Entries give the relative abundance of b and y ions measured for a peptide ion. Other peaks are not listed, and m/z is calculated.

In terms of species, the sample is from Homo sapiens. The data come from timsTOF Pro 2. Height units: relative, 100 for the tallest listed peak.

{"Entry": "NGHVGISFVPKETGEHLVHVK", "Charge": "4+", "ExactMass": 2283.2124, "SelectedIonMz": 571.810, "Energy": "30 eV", "peaks": [[246.18, 37, "y2"], [309.13, 68, "b3"], [333.17, 9, "b7²⁺"], [366.73, 15, "y6²⁺"], [383.24, 31, "y3"], [408.20, 53, "b4"], [459.76, 20, "y8²⁺"], [465.22, 64, "b5"], [482.31, 19, "y4"], [578.30, 17, "b6"], [595.39, 44, "y5"], [633.34, 29, "b12²⁺"], [638.85, 47, "y11²⁺"], [665.34, 21, "b7"], [683.86, 8, "b13²⁺"], [687.38, 100, "y12²⁺"], [712.37, 48, "b14²⁺"], [732.45, 28, "y6"], [736.91, 27, "y13²⁺"], [812.40, 37, "b8"], [861.49, 15, "y7"], [911.47, 7, "b9"], [918.52, 7, "y8"], [1019.56, 7, "y9"], [1148.61, 9, "y10"], [1276.70, 9, "y11"], [1373.75, 17, "y12"]]}

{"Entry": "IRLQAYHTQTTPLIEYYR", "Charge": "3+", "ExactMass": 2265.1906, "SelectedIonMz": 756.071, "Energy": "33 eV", "peaks": [[270.19, 42, "b2"], [291.69, 100, "b5²⁺"], [441.75, 69, "b7²⁺"], [477.26, 21, "y7²⁺"], [492.27, 37, "b8²⁺"], [501.25, 23, "y3"], [556.30, 94, "b9²⁺"], [582.37, 33, "b5"], [606.83, 36, "b10²⁺"], [630.29, 52, "y4"], [657.35, 66, "b11²⁺"], [745.44, 25, "b6"], [761.39, 11, "y12²⁺"], [762.42, 48, "b13²⁺"], [818.96, 11, "b14²⁺"], [856.46, 28, "y6"], [882.49, 40, "b7"], [883.48, 11, "b15²⁺"], [953.51, 35, "y7"], [1054.56, 12, "y8"], [1111.60, 10, "b9"], [1155.60, 17, "y9"], [1283.66, 30, "y10"], [1313.70, 19, "b11"], [1384.71, 11, "y11"]]}

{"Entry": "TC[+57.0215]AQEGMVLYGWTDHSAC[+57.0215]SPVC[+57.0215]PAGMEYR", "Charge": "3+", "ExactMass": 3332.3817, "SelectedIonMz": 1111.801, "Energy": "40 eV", "peaks": [[262.09, 83, "b2"], [333.12, 61, "b3"], [338.18, 15, "y2"], [461.18, 31, "b4"], [467.22, 38, "y3"], [590.22, 94, "b5"], [590.27, 65, "y10²⁺"], [598.27, 61, "y4"], [633.78, 31, "y11²⁺"], [647.25, 67, "b6"], [655.29, 31, "y5"], [778.29, 35, "b7"], [823.38, 19, "y7"], [877.35, 54, "b8"], [954.41, 89, "b17²⁺"], [969.40, 40, "y17²⁺"], [990.44, 17, "b9"], [1034.42, 65, "b18²⁺"], [1062.44, 31, "y18²⁺"], [1082.48, 100, "y9"], [1090.95, 36, "y19²⁺"], [1153.50, 14, "b10"], [1172.48, 31, "y20²⁺"], [1179.53, 72, "y10"], [1229.02, 14, "y21²⁺"], [1266.56, 14, "y11"], [1278.56, 92, "y22²⁺"], [1344.08, 88, "y23²⁺"], [1372.59, 43, "y24²⁺"], [1437.11, 31, "y25²⁺"], [1501.14, 40, "y26²⁺"], [1536.66, 71, "y27²⁺"]]}

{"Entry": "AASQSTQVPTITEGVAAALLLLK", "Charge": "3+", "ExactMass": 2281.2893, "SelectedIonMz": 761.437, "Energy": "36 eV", "peaks": [[373.28, 58, "y3"], [486.36, 80, "y4"], [599.45, 84, "y5"], [670.49, 64, "y6"], [674.31, 59, "b7"], [741.52, 14, "y7"], [755.47, 39, "y15²⁺"], [773.38, 72, "b8"], [805.00, 33, "y16²⁺"], [812.56, 100, "y8"], [911.63, 19, "y9"], [968.65, 64, "y10"], [971.48, 17, "b10"], [1198.74, 43, "y12"], [1311.82, 75, "y13"], [1314.65, 48, "b13"], [1371.68, 32, "b14"]]}

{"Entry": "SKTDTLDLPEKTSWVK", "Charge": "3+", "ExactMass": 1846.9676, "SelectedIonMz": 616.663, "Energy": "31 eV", "peaks": [[317.18, 53, "b3"], [432.21, 70, "b4"], [487.77, 64, "y8²⁺"], [519.29, 25, "y4"], [544.31, 100, "y9²⁺"], [620.34, 55, "y5"], [646.34, 26, "b6"], [665.35, 69, "b12²⁺"], [708.89, 31, "y12²⁺"], [748.44, 31, "y6"], [761.37, 24, "b7"], [766.40, 45, "y13²⁺"], [801.90, 12, "b14²⁺"], [816.93, 68, "y14²⁺"], [874.45, 12, "b8"], [877.48, 31, "y7"], [974.53, 11, "y8"], [1202.64, 14, "y10"], [1602.80, 12, "b14"]]}

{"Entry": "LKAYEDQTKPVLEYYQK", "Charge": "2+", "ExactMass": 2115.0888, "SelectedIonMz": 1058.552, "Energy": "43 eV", "peaks": [[438.23, 51, "y3"], [601.30, 53, "y4"], [605.33, 22, "b5"], [720.36, 27, "b6"], [843.42, 20, "y6"], [1039.55, 96, "y8"], [1077.56, 20, "b9"], [1268.69, 100, "y10"]]}

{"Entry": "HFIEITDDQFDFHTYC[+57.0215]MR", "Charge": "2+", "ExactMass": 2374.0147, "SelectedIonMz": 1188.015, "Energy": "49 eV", "peaks": [[398.22, 85, "b3"], [527.26, 69, "b4"], [640.35, 61, "b5"], [730.30, 45, "y5"], [741.39, 100, "b6"], [856.42, 15, "b7"], [867.36, 14, "y6"], [971.45, 28, "b8"], [1014.43, 15, "y7"], [1634.64, 18, "y12"]]}

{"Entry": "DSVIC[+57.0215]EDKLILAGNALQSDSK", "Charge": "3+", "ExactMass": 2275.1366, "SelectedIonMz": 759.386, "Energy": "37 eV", "peaks": [[234.14, 100, "y2"], [302.13, 36, "b3"], [339.18, 28, "y6²⁺"], [349.17, 20, "y3"], [415.22, 9, "b4"], [436.20, 78, "y4"], [530.75, 36, "b9²⁺"], [564.26, 32, "y5"], [575.25, 9, "b5"], [587.29, 35, "b10²⁺"], [677.35, 50, "y6"], [704.29, 18, "b6"], [748.38, 11, "y7"], [786.93, 32, "y15²⁺"], [862.43, 42, "y8"], [919.45, 20, "y9"], [947.41, 18, "b8"], [988.01, 11, "y18²⁺"], [990.49, 44, "y10"], [1060.50, 23, "b9"], [1103.57, 38, "y11"], [1173.58, 39, "b10"]]}

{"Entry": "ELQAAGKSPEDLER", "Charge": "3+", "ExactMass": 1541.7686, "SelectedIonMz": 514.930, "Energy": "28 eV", "peaks": [[304.16, 57, "y2"], [379.69, 82, "y6²⁺"], [417.25, 95, "y3"], [487.25, 72, "y8²⁺"], [515.76, 13, "y9²⁺"], [532.27, 100, "y4"], [551.28, 69, "y10²⁺"], [586.80, 13, "y11²⁺"], [661.32, 39, "y5"], [758.37, 61, "y6"], [845.40, 81, "y7"], [973.49, 42, "y8"], [1101.55, 36, "y10"], [1172.59, 31, "y11"]]}

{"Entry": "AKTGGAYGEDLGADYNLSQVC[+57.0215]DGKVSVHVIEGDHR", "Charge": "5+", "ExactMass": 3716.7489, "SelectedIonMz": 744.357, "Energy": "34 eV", "peaks": [[312.18, 100, "y2"], [415.23, 8, "b5"], [475.71, 91, "b10²⁺"], [481.74, 41, "y8²⁺"], [484.23, 19, "y4"], [486.27, 56, "b6"], [531.28, 36, "y9²⁺"], [532.26, 56, "b11²⁺"], [596.29, 36, "b13²⁺"], [613.27, 49, "y5"], [624.33, 47, "y11²⁺"], [649.33, 34, "b7"], [653.80, 12, "b14²⁺"], [706.35, 74, "b8"], [726.35, 23, "y6"], [735.33, 21, "b15²⁺"], [774.40, 40, "y14²⁺"], [825.42, 33, "y7"], [854.42, 64, "y15²⁺"], [903.95, 26, "y16²⁺"], [950.42, 47, "b10"], [962.48, 21, "y8"], [1011.49, 56, "y18²⁺"], [1068.04, 47, "y19²⁺"], [1120.53, 25, "b12"], [1125.06, 20, "y20²⁺"], [1148.58, 9, "y10"], [1247.65, 8, "y11"], [1306.59, 52, "b14"]]}

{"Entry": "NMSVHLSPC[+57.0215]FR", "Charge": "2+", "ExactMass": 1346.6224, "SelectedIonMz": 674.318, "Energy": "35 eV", "peaks": [[246.09, 18, "b2"], [322.19, 8, "y2"], [333.12, 15, "b3"], [432.19, 15, "b4"], [569.25, 62, "b5"], [579.27, 39, "y4"], [666.30, 100, "y5"], [682.33, 66, "b6"], [769.37, 7, "b7"], [779.39, 59, "y6"], [916.45, 61, "y7"], [1015.51, 19, "y8"], [1026.45, 32, "b9"], [1102.55, 8, "y9"]]}

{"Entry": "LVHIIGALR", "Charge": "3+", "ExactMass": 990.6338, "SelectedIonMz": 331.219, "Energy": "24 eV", "peaks": [[288.20, 41, "y2"], [350.22, 94, "b3"], [416.26, 100, "y4"], [463.30, 33, "b4"], [529.35, 79, "y5"], [642.43, 44, "y6"]]}

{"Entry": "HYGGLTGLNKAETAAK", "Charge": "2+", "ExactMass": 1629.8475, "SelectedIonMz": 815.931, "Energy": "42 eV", "peaks": [[218.15, 20, "y2"], [289.19, 22, "y3"], [301.13, 100, "b2"], [358.15, 20, "b3"], [390.23, 44, "y4"], [415.17, 31, "b4"], [519.28, 27, "y5"], [528.26, 41, "b5"], [590.31, 31, "y6"], [629.30, 11, "b6"], [686.33, 16, "b7"], [718.41, 18, "y7"], [799.41, 16, "b8"], [832.45, 19, "y8"], [913.45, 4, "b9"], [945.54, 13, "y9"], [1002.56, 28, "y10"], [1041.55, 3, "b10"], [1103.61, 21, "y11"], [1112.58, 7, "b11"], [1216.69, 3, "y12"], [1241.63, 19, "b12"], [1273.71, 9, "y13"], [1330.73, 56, "y14"], [1342.68, 3, "b13"], [1413.71, 18, "b14"], [1484.75, 3, "b15"], [1493.80, 14, "y15"]]}

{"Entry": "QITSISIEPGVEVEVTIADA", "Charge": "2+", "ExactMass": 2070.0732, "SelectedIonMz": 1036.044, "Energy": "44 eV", "peaks": [[242.15, 100, "b2"], [343.20, 14, "b3"], [389.20, 81, "y4"], [490.25, 14, "y5"], [543.31, 63, "b5"], [589.32, 36, "y6"], [630.35, 54, "b6"], [718.36, 36, "y7"], [743.43, 33, "b7"], [817.43, 16, "y8"], [872.47, 89, "b8"], [1125.61, 33, "b11"], [1199.62, 80, "y12"], [1254.66, 14, "b12"], [1353.73, 14, "b13"]]}